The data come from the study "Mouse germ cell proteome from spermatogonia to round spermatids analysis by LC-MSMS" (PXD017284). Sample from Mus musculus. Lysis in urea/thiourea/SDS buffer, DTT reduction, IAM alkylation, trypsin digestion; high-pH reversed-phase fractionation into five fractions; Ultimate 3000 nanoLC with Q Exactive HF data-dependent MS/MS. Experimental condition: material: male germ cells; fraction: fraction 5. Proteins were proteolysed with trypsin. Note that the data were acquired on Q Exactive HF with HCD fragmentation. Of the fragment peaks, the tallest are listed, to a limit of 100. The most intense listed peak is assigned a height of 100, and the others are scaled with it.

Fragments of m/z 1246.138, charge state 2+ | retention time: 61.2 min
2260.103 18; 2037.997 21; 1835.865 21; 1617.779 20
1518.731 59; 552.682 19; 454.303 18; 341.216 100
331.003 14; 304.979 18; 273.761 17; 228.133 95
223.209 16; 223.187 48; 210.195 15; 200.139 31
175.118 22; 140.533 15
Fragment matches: 341.216 b3 | 228.133 b2 | 1518.731 y14 | 200.139 a2 | 175.118 y1 | 2037.997 y19 | 1835.865 y17 | 1617.779 y15 | 454.303 b4
Proposed peptide: NILITTSMVSSQNTATDSNPLKR (prob. 90%)
PTMs: none | Calculated mass: 2490.2748 Da | Source protein: Transcription initiation factor TFIID subunit 9B (Taf9b, Q6NZA9) | Location: 216-238 | Species: Mus musculus | Measured neutral mass: 2490.261 Da | Residues the ladder does not order: N1-I2, S7-M8, S10-K22